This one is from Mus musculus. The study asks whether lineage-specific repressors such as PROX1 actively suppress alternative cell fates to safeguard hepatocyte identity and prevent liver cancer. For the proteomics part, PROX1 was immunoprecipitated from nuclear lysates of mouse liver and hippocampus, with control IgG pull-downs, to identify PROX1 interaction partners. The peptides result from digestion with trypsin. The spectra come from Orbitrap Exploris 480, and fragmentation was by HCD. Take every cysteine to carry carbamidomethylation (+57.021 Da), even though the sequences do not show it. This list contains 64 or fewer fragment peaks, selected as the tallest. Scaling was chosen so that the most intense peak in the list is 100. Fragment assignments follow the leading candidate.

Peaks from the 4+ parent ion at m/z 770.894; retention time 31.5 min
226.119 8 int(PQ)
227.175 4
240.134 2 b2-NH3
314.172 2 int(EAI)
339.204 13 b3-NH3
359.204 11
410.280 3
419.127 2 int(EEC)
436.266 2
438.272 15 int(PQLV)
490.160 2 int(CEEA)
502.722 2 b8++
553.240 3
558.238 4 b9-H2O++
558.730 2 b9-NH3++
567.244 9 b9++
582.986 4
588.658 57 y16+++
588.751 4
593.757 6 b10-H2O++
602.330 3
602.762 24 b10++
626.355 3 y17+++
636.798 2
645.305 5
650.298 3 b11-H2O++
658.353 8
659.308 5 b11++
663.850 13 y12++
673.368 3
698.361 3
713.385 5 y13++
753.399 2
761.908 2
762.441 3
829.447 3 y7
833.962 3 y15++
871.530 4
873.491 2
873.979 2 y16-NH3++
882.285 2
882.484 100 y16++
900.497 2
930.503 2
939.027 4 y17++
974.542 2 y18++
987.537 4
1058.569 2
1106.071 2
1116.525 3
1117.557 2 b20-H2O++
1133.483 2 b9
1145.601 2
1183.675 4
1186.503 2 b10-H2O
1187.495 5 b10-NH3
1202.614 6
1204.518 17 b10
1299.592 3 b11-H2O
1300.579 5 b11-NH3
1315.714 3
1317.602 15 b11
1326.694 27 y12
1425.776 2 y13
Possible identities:
1. QKVTEECEEAIPQLVPIGETPDKENVK 90%
Modifications: only the fixed ones; Chemical formula: C132H218N34O48S; Calculated monoisotopic mass: 3079.5383 Da; Share of listed intensity explained: 80%; Backbone bonds with an ion: 8 of 26; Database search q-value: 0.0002; Protein's organism: Mus musculus; Neutral mass: 3079.547 Da; Residues whose order the peaks leave open: Q1-E8, Q13-L14, P16-T20, P21-K27